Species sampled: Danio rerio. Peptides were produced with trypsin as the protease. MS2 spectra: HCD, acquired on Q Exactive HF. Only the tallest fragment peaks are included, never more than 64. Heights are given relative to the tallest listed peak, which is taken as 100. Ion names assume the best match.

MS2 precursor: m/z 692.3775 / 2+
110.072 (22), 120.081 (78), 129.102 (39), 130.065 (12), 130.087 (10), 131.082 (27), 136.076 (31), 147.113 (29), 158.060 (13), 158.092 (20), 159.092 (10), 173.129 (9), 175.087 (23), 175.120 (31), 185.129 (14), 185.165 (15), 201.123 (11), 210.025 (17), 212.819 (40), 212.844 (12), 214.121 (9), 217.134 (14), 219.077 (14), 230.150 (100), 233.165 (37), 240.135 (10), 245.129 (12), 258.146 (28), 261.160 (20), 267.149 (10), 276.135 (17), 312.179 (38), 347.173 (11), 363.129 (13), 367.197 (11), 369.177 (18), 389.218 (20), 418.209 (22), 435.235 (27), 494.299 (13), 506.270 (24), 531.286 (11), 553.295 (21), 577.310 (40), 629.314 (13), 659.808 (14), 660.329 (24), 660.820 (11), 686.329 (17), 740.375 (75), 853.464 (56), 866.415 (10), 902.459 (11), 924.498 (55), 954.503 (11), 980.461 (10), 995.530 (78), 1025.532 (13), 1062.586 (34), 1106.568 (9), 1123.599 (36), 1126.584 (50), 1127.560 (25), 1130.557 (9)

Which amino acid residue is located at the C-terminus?
Arginine, symbol R.

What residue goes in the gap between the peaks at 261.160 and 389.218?
The match is glutamine (Q): gap 128.058, residue mass 128.059.

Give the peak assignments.
120.08: immonium F
136.08: immonium Y
158.09: y1-17
175.12: y1
185.13: int. AL
233.17: a2
240.14: int. AAP
261.16: b2
276.14: int. FQ
347.17: int. FQA
389.22: b3
418.21: y3-17
435.24: y3
506.27: y4
531.29: b5
577.31: y5
740.38: y6
853.46: y7
924.50: y8
995.53: y9
1106.57: y10-17
1123.60: y10

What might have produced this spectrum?
  LFQAALYAAPYR: 99%

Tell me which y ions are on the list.
y1, y3, y4, y5, y6, y7, y8, y9 and y10.

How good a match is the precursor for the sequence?
With a calculated m/z of 692.3746, the error comes to +4.2 ppm.

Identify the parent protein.
Glycolipid transfer protein (gltp, A2BG43), residues 147 to 158.

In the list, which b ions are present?
b2, b3 and b5.